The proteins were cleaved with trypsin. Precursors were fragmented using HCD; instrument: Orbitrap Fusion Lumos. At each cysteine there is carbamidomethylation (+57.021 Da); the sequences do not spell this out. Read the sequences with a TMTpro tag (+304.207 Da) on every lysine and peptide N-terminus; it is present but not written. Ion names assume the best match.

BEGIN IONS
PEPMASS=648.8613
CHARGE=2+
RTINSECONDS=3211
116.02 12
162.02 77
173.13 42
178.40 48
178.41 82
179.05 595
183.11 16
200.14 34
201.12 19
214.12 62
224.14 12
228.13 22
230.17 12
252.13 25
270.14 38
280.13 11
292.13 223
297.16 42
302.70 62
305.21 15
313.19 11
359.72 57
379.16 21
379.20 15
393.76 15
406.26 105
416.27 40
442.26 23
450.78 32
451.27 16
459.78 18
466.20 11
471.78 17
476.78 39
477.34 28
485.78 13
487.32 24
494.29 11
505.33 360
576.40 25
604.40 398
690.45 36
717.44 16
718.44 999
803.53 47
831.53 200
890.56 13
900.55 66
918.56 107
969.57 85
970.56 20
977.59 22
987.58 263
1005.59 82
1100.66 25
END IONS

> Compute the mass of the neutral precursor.
Computed: 1295.708 Da. Method: (m/z − 1.00728) × 2.

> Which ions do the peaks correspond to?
{"179.05": "y1", "292.13": "y2", "379.16": "y3", "466.20": "y4", "406.26": "b1", "505.33": "b2", "604.40": "b3", "718.44": "b4", "831.53": "b5", "918.56": "b6", "1005.59": "b7", "487.32": "b2-H2O", "900.55": "b6-H2O", "987.58": "b7-H2O", "1100.66": "b8-H2O", "477.34": "a2", "576.40": "a3", "690.45": "a4", "803.53": "a5", "890.56": "a6", "977.59": "a7", "173.13": "internal IS-CO", "183.11": "internal IS-H2O", "200.14": "internal NI-CO", "201.12": "internal IS", "214.12": "internal VN", "228.13": "internal NI", "313.19": "internal VVN", "305.21": "intact tag"}

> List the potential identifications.
TVVNISSLC [very high, 99%]

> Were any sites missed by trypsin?
No missed cleavages.

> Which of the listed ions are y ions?
y1, y2, y3 and y4.

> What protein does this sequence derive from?
Sepiapterin reductase (SPR, P35270), residues 151 to 159.